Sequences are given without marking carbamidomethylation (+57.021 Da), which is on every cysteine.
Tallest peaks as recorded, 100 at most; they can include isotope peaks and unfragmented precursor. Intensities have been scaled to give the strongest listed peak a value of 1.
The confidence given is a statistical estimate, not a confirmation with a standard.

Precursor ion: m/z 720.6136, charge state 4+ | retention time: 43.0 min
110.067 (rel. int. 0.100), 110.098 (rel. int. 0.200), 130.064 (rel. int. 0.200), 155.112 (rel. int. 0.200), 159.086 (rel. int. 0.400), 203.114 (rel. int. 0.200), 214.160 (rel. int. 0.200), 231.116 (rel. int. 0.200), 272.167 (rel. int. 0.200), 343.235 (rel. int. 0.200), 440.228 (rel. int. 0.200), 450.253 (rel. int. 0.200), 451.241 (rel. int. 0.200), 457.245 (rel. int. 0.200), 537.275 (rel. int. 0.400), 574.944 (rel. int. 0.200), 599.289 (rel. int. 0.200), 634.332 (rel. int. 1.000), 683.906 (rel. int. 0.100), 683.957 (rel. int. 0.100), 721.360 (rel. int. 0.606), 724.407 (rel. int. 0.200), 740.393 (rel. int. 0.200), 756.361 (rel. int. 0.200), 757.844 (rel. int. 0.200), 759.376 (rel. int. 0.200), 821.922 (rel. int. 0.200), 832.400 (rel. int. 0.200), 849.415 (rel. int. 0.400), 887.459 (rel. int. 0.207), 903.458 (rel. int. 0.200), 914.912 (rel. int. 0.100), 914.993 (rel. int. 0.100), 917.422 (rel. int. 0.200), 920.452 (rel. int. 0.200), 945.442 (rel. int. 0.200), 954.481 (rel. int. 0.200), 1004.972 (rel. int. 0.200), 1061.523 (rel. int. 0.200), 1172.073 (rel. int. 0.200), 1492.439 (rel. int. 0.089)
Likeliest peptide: VMTGLGGAALTAFLDHAFWAQSPSFAGR - 90%
Modifications: none; Elemental formula: C132H195N35O36S; Theoretical neutral mass: 2878.4225 Da; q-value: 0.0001; Residues whose order the peaks leave open: V1-M2, T3-A9, A12-F18, Q21-S22, F25-R28
What each peak is: y4+ = 450.253; y5+ = 537.275; y6+ = 634.332; y8+ = 849.415; y9+ = 920.452; y17++ = 954.481; y18++ = 1004.972; y19++ = 1061.523; b2+ = 231.116; b18++ = 887.459; b23++ = 1172.073; y8-NH3+ = 832.400; y17-H2O++ = 945.442

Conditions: Recorded for this sample: organism: Schwanniomyces etchellsii; strain: CECT 11406; material: yeast cells. Digestion of the proteins employed trypsin. Data acquired on TripleTOF 6600+.